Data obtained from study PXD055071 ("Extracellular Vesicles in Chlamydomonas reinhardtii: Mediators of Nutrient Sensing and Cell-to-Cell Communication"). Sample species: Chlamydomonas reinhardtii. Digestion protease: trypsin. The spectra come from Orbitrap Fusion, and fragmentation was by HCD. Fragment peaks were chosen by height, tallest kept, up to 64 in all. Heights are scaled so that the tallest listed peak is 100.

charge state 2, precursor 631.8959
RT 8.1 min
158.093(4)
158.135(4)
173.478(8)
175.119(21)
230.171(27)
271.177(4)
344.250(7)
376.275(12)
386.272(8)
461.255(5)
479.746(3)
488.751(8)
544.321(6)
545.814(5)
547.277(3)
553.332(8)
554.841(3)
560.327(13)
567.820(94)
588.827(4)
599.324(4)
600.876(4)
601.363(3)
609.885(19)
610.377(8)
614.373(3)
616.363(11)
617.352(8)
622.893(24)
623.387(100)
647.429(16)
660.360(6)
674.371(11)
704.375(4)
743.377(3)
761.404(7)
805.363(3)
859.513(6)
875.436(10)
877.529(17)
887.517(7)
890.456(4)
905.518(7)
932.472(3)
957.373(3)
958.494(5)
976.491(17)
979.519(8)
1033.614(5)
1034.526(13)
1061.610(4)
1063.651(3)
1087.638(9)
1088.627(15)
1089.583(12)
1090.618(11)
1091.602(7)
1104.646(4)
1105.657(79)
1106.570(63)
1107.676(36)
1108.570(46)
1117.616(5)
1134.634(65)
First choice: [TMT6plex]-RTEGTIK[TMT6plex] - 50%
Neutral mass: 1261.777 Da
What each peak is: 230.171 -> intact tag; 376.275 -> y1; 386.272 -> b1; 616.363 -> b3; 622.893 -> precursor-H2O^2; 623.387 -> precursor-NH3^2; 647.429 -> y4; 859.513 -> y6-H2O; 877.529 -> y6; 887.517 -> b6